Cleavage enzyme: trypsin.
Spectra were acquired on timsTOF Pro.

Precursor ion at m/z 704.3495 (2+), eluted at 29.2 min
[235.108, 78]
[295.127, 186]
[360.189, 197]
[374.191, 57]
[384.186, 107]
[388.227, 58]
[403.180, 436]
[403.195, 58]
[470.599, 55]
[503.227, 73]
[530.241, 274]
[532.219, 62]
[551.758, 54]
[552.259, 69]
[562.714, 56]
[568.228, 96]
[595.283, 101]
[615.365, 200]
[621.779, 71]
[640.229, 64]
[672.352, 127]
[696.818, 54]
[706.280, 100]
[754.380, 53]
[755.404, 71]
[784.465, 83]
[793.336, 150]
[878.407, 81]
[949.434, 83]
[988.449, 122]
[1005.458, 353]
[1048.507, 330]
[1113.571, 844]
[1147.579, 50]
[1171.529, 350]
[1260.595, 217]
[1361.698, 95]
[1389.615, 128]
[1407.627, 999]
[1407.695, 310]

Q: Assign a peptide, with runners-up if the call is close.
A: M(+15.99)LVVRPAGSADFE
Chance of being right: 0.99

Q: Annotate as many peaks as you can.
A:
y2: 295.13
b3: 360.19
int(PAGSA): 384.19
y5: 568.23
b5: 615.37
p-CH4SO 2+: 672.35
y8: 793.34
y9: 949.43
y10: 1048.51
b11: 1113.57
y11: 1147.58
p: 1407.70

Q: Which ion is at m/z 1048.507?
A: The ion observed at m/z 1048.507 is y10. It represents the last 10 residues (VRPAGSADFE), charge 1+.

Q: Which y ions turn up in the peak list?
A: y2, y5, y8, y9, y10 and y11.

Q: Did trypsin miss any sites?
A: No site was missed.

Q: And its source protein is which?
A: Arginine N-succinyltransferase, beta chain (CCNA_01678, A0A0H3CA03), residues 1 to 13.